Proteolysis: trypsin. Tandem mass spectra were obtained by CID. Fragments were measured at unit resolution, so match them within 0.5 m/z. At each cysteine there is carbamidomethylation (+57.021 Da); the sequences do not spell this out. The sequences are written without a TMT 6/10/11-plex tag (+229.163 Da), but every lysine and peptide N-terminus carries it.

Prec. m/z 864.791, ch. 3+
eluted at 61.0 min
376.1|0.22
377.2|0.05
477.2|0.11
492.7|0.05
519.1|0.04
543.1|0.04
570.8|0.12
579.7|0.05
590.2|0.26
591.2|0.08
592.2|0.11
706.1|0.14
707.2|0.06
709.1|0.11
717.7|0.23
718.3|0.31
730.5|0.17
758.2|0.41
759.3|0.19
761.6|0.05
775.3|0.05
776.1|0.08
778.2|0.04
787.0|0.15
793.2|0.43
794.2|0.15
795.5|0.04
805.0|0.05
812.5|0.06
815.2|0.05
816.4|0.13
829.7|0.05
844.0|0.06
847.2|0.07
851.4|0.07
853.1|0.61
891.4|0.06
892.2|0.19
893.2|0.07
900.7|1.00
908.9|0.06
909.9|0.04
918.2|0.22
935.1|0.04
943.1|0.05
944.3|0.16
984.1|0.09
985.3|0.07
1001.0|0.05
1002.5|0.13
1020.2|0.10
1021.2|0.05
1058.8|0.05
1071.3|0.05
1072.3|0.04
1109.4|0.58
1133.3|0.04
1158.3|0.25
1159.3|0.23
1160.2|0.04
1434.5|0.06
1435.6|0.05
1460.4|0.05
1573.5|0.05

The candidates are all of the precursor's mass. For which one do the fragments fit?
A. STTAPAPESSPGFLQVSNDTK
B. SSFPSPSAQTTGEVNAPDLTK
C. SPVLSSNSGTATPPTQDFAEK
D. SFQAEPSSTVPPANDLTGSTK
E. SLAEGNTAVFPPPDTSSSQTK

The peptide is STTAPAPESSPGFLQVSNDTK (A). Matches among the b and y ions: 19 for A, 4 for B, 5 for C, 5 for D and 4 for E.

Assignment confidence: 99%
Labelled peaks:
| m/z | ion |
|---|---|
| 376.1 | y1 |
| 377.2 | y1 13C |
| 477.2 | y2 |
| 519.1 | b3 |
| 570.8 | b10-18(2+) |
| 579.7 | b10(2+) |
| 590.2 | b4 |
| 591.2 | b4 13C |
| 592.2 | y3 |
| 706.1 | y4 |
| 707.2 | y4 13C |
| 709.1 | y11-18(2+) or y11-17(2+) |
| 718.3 | y11(2+) |
| 730.5 | b13(2+) |
| 758.2 | b6 |
| 759.3 | b6 13C |
| 775.3 | y5-18 |
| 776.1 | y5-17 |
| 787.0 | b14(2+) |
| 793.2 | y5 |
| 794.2 | y5 13C |
| 805.0 | y13(2+) |
| 891.4 | b16-18(2+) |
| 892.2 | y6 |
| 893.2 | y6 13C |
| 900.7 | b16(2+) |
| 908.9 | y15-18(2+) |
| 918.2 | y15(2+) |
| 944.3 | b17(2+) or y16-18(2+) |
| 984.1 | b8 |
| 985.3 | b8 13C |
| 1001.0 | b18(2+) |
| 1020.2 | y7 |
| 1021.2 | y7 13C |
| 1071.3 | b9 |
| 1072.3 | b9 13C |
| 1109.4 | b20(2+) |
| 1133.3 | y8 |
| 1158.3 | b10 |
| 1159.3 | b10 13C |
| 1434.5 | y11 |
| 1435.6 | y11 13C |